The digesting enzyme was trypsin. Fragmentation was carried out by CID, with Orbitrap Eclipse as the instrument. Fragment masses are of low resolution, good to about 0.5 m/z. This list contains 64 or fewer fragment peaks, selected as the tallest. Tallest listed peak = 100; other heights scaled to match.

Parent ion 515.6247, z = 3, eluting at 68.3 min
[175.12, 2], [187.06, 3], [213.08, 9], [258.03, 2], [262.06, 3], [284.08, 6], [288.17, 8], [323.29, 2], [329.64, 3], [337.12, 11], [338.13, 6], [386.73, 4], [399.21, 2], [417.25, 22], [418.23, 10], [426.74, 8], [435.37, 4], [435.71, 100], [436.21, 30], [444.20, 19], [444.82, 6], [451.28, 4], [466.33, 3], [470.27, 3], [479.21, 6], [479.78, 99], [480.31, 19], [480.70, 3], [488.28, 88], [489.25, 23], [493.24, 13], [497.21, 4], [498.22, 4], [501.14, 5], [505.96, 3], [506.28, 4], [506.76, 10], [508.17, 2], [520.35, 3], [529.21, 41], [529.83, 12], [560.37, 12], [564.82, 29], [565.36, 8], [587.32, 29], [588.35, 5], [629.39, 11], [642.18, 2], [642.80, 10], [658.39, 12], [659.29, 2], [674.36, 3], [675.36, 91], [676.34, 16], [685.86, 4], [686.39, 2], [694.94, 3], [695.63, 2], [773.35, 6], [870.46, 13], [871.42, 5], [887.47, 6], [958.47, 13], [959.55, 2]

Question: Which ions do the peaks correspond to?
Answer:
m/z 175.12: y_1
m/z 288.17: y_2
m/z 329.64: y_6^2+
m/z 399.21: y_3-18
m/z 417.25: y_3
m/z 435.71: y_8^2+
m/z 444.20: b_6^2+
m/z 470.27: y_4-18
m/z 479.78: b_7^2+
m/z 488.28: y_4
m/z 493.24: y_9^2+
m/z 529.21: b_8^2+ or y_10^2+
m/z 560.37: b_3
m/z 587.32: y_5
m/z 588.35: y_5 13C
m/z 629.39: b_10^2+
m/z 658.39: y_6
m/z 659.29: y_6 13C
m/z 675.36: b_4
m/z 676.34: b_4 13C
m/z 685.86: b_11^2+
m/z 773.35: y_7
m/z 870.46: y_8
m/z 871.42: y_8 13C
m/z 887.47: b_6
m/z 958.47: b_7
m/z 959.55: b_7 13C

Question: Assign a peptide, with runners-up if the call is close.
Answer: [+304.2071]-LAADPDAVAELR - 99%

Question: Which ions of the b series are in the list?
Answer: b3, b4, b6, b7, b10 and b11.

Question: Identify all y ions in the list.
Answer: y1, y2, y3, y4, y5, y6, y7, y8 and y9.

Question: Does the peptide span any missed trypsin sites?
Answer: Zero missed sites.